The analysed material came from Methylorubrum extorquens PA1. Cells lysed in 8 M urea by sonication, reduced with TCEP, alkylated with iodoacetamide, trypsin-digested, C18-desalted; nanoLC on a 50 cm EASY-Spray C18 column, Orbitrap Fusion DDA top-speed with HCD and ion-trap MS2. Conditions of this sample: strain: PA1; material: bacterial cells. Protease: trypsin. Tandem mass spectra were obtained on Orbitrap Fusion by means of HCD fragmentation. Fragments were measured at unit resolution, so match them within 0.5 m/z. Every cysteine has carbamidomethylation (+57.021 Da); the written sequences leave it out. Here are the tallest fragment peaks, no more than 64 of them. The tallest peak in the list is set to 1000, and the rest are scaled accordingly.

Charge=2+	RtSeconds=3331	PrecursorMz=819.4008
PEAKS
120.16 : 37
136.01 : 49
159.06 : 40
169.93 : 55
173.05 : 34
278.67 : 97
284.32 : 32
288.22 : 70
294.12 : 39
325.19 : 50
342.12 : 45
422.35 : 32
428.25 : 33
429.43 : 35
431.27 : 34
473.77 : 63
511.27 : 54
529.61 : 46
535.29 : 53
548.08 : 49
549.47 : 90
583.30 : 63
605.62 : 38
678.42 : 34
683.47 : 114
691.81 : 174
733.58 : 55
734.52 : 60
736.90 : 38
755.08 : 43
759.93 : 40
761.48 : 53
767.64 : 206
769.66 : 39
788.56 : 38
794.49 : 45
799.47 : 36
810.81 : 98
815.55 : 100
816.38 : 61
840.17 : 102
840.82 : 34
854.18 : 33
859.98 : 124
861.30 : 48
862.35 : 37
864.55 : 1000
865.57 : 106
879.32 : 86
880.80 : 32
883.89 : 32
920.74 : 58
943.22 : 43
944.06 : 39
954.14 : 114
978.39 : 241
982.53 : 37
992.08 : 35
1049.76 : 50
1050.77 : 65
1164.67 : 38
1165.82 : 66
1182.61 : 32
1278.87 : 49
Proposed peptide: TATSIDSFHEAFVGR (prob. 0.90)
PTMs: none; Elemental formula: C72H108N20O24; Theoretical neutral mass: 1636.7845 Da; Share of listed intensity explained: 12%; Cleavages seen: 6 of 14
Fragment annotation:
549.47,y5
678.42,y6
815.55,y7
1049.76,y9
1164.67,y10
733.58,y13^2+
173.05,b2
810.81,p-18^2+
120.16,imm. F
816.38,y7 isotope